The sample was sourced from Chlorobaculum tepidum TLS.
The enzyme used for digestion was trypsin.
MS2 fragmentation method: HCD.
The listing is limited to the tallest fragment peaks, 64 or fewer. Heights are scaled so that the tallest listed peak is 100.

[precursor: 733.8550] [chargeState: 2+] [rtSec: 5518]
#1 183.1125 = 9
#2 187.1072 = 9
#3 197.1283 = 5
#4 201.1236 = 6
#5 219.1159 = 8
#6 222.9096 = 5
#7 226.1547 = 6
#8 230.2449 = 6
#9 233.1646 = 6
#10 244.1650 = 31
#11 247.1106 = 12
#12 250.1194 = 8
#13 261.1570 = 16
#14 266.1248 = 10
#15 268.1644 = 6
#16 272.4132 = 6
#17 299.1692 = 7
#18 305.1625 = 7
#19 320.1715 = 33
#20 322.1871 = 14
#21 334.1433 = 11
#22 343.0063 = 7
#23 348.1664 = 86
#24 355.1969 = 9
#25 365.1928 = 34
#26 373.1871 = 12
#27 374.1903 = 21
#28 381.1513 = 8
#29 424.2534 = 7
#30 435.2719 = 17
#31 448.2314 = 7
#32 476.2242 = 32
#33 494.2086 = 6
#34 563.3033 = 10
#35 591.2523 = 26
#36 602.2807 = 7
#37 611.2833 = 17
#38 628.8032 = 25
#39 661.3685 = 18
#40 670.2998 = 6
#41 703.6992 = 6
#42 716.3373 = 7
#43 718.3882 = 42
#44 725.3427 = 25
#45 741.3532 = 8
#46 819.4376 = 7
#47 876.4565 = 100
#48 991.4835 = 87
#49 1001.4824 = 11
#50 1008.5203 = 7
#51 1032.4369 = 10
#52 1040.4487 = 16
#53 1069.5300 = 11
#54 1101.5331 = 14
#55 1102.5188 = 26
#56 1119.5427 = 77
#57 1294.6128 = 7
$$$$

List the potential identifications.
{"(pyro)-QVHQDGTGPEIFR": "99%"}

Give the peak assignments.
{"y2 +FR": 322.1871, "y3 +I": 435.2719, "y5 +PE": 661.3685, "y6 +G": 718.3882, "y7 +T": 819.4376, "y8 +G": 876.4565, "y9 +D": 991.4835, "y10 +Q": 1119.5427, "y11^2 +H": 628.8032, "b3 +(pyro)-QVH": 348.1664, "b4 +Q": 476.2242, "b5 +D": 591.2523, "b10": 1032.4369, "y2-NH3": 305.1625, "y10-H2O": 1101.5331, "y10-NH3": 1102.5188, "a2": 183.1125, "a3": 320.1715, "a4": 448.2314, "precursor-NH3^2": 725.3427, "HQ internal": 266.1248, "VHQ internal": 365.1928, "HQD internal": 381.1513}

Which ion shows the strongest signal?
m/z 876.4565: y8, the last 8 residues (GTGPEIFR), charge 1+.

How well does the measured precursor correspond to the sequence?
m/z calculated: 733.8548. Resulting error: +0.3 ppm.